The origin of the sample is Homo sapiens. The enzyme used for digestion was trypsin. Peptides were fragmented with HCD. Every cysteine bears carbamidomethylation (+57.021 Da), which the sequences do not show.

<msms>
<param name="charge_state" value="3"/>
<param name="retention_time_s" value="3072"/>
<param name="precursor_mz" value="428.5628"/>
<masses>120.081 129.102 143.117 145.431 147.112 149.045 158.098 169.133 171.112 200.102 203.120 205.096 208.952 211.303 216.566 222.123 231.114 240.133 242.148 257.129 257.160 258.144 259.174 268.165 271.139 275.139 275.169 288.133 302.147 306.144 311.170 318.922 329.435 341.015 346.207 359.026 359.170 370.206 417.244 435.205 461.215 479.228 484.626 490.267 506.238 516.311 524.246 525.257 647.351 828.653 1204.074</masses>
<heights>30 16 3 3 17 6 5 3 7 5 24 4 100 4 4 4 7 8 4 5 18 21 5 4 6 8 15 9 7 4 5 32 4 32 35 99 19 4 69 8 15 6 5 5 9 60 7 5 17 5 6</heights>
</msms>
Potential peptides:
1. FGFTALMVAAQK (confidence 98%)
Theoretical neutral mass: 1282.6744 Da
Precursor mass error: -6.1 ppm
Explained intensity: 44%
Protein: Fibronectin type 3 and ankyrin repeat domains protein 1 (FANK1, Q8TC84)
Protein positions: 143-154
Organism: Homo sapiens
Precursor neutral mass: 1282.667 Da
Stretches of unproven order: F1-G2, F3-A5
Ion assignments: 147.112 is y1; 275.169 is y2; 346.207 is y3; 417.244 is y4; 516.311 is y5; 647.351 is y6; 205.096 is b2; 524.246 is b5; 129.102 is y1-H2O; 257.160 is y2-H2O; 258.144 is y2-NH3; 435.205 is b4-H2O; 506.238 is b5-H2O; 242.148 is int VAA; 271.139 is int AAQ; 288.133 is int GFT-H2O; 306.144 is int GFT; 370.206 is int VAAQ; 120.081 is immonium F